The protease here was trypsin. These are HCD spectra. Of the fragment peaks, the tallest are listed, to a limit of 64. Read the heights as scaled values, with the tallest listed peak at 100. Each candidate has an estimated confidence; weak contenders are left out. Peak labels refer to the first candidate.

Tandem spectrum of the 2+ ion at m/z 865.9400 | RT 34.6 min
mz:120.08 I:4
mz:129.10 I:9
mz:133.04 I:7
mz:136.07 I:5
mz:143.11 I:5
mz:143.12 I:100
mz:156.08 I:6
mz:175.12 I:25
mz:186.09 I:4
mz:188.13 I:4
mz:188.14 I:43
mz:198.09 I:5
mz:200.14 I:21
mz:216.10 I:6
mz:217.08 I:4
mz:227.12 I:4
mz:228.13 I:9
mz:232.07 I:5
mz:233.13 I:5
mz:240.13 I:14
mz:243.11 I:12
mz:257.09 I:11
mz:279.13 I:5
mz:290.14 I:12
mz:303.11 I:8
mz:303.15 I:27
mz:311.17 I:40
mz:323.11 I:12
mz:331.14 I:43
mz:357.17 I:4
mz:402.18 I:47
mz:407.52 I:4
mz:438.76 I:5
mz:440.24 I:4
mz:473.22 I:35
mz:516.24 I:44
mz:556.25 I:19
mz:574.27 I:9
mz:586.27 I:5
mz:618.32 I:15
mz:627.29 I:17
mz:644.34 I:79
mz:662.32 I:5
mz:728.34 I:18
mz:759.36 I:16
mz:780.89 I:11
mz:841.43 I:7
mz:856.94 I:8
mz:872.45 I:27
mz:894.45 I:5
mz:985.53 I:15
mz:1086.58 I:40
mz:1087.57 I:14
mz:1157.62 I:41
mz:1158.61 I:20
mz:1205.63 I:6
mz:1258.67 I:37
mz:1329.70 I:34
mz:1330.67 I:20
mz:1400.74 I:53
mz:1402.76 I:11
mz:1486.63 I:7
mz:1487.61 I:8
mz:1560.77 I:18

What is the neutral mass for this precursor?
Computed: 1729.865 Da. Method: (m/z − 1.00728) × 2.

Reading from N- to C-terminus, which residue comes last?
Arginine [R].

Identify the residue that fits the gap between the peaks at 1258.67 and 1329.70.
Gap: 71.03 | Match: alanine (A) | Residue mass: 71.04

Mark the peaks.
175.12 y1 +R, 290.14 y2 +D, 516.24 y4 +PE, 644.34 y5 +K, 759.36 y6 +D, 872.45 y7 +L, 985.53 y8 +I, 1086.58 y9 +T, 1157.62 y10 +A, 1258.67 y11 +T, 1329.70 y12 +A, 1400.74 y13 +A, 1560.77 y14 +C[Carbamidomethyl], 780.89 y14²⁺, 331.14 b2 +[Carbamidomethyl]-LC[Carbamidomethyl], 402.18 b3 +A, 473.22 b4 +A, 574.27 b5 +T, 556.25 b5-H2O, 627.29 b6-H2O, 728.34 b7-H2O, 841.43 b8-H2O, 143.12 a1, 303.15 a2, 856.94 precursor-H2O²⁺, 232.07 int(C[Carbamidomethyl]A), 303.11 int(C[Carbamidomethyl]AA), 133.04 imm(C(cam))

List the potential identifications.
[Carbamidomethyl]-LC[Carbamidomethyl]AATATILDKPEDR (confidence 85%); else another sequence or form (confidence 15%)

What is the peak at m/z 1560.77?
mz=1560.77; ion=y14; description=the last 14 residues (CAATATILDKPEDR), charge 1+